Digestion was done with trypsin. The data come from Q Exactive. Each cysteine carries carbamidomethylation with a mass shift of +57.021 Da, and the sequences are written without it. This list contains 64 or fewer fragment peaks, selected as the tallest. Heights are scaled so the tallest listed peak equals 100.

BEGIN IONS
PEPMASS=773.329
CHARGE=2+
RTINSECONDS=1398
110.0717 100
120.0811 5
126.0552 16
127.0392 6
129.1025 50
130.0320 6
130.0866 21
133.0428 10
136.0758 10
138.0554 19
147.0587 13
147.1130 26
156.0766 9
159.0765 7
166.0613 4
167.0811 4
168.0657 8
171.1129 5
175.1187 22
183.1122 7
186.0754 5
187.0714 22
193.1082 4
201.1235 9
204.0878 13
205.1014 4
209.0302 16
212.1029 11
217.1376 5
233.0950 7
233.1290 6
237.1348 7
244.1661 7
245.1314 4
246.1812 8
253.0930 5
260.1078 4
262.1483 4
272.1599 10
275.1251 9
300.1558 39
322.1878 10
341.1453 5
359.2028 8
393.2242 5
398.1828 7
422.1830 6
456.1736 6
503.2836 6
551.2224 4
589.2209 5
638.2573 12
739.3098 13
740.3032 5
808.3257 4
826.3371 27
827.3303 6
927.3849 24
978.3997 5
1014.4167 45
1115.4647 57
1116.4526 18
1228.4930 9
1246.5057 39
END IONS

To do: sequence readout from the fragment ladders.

The 2+ precursor ion, m/z 773.329, has neutral mass 1544.643 Da.

Stepping through the y ions from the C-terminus, beginning from water plus a proton (19.018):
y1 175.1187: +156.1009 = R
y2 262.1483: +87.0296 = S
y3 422.1830: +160.0347 = C(+57.02)
y4 551.2224: +129.0394 = E
y5 638.2573: +87.0349 = S
y6 739.3098: +101.0525 = T
y7 826.3371: +87.0273 = S
y8 927.3849: +101.0478 = T
y9 1014.4167: +87.0318 = S
y10 1115.4647: +101.0480 = T
y11 1246.5057: +131.0410 = M
Final y -> MH+: 299.15 = a gap consistent with L/I + W

b series, N-terminal residue first, counted from a proton (1.007):
b 187.0714: +186.0641 = a gap consistent with W, or A + D, or E + G
b 300.1558: +113.0844 = L/I

Putting the steps together: <gap 186.0641>LMTSTSTSECSR. This is not a full sequence. Any L could be I.

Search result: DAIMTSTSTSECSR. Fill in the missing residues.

DA accounts for the 186.0641 gap (calc. 186.064).
The whole peptide comes to 1544.645 Da, against 1544.643 measured.

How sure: 99%
Peaks accounted for:
133.0428,immonium C(cam)
159.0765,a2+
175.1187,y1+
187.0714,b2+
262.1483,y2+
272.1599,a3+
300.1558,b3+
422.1830,y3+
551.2224,y4+
638.2573,y5+
739.3098,y6+
808.3257,y7-H2O+
826.3371,y7+
927.3849,y8+
1014.4167,y9+
1115.4647,y10+
1228.4930,y11-H2O+
1246.5057,y11+